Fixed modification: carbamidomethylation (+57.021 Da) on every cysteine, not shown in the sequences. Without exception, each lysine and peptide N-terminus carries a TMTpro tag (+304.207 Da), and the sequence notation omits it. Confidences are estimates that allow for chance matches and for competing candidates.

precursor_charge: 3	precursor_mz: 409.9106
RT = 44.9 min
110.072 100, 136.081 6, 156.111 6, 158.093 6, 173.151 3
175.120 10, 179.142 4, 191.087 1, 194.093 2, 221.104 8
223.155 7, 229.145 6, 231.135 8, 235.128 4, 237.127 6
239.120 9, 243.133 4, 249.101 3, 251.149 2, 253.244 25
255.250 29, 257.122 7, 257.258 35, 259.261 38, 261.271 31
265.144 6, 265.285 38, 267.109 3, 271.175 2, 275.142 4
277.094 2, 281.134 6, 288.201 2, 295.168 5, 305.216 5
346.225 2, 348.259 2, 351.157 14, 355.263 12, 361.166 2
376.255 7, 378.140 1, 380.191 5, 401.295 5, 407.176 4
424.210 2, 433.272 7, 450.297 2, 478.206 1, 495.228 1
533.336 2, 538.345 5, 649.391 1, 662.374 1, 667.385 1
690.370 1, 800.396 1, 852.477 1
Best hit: AGQEHLLR
Estimated confidence: confident, 99%
Mods: only the fixed ones
Theoretical neutral mass: 1226.7056 Da
Share of listed intensity explained: 32%
Cleavages seen: 7 of 7
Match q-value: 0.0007
Observed mass: 1226.710 Da
Residues the ladder does not order: none
Peak assignments: {"immonium H": 110.072, "y1-NH3": 158.093, "y1": 175.120, "y2-NH3": 271.175, "y2": 288.201, "whole tag": 305.216, "a1": 348.259, "b1": 376.255, "int. EHL": 380.191, "y3": 401.295, "b2": 433.272, "a3": 533.336, "y4": 538.345, "y5-H2O": 649.391, "a4": 662.374, "y5": 667.385, "b4": 690.370, "y7": 852.477}

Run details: Species sampled: Cricetulus griseus. Sample details: run type: fraction series; strain: CHO-K1 GS; material: cells; extract: tryptic peptides, high pH reversed-phase fraction; fraction: fraction 2. The proteins were cleaved with trypsin. What were the spectra measured on? timsTOF Pro.